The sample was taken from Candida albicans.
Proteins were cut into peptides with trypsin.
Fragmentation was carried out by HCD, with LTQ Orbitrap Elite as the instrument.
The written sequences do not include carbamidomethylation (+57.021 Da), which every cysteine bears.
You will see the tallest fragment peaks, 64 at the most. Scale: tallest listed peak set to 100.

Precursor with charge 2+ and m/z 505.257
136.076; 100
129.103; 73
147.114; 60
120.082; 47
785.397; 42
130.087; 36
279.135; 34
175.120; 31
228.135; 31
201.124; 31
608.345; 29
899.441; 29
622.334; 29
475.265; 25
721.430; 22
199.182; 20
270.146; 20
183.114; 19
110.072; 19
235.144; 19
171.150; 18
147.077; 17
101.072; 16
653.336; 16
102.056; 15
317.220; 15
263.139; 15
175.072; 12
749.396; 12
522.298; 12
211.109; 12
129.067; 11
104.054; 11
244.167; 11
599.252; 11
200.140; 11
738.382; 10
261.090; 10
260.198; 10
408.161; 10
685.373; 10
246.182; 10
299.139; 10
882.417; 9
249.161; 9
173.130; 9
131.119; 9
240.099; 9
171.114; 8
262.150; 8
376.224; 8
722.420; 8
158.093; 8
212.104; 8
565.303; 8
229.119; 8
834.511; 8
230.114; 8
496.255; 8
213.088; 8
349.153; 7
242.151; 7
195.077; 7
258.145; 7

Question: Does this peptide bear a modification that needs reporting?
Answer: Modifications to report: none.

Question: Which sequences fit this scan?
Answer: QEVMEFVK
Estimated confidence: 0.98
Other possibilities: none close

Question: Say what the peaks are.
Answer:
a1 101.072
immonium E 102.056
immonium M 104.054
immonium F 120.082
y1-H2O 129.103
y1-NH3 130.087
y1 147.114
a2 230.114
b2-H2O 240.099
y2 246.182
y3-NH3 376.224
int MEF 408.161
prec-H2O++ 496.255
y4 522.298
b5-H2O 599.252
y5 653.336

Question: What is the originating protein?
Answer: M-AAA protease subunit (CAALFM_C200700WA, Q5AD10), residues 383 to 390.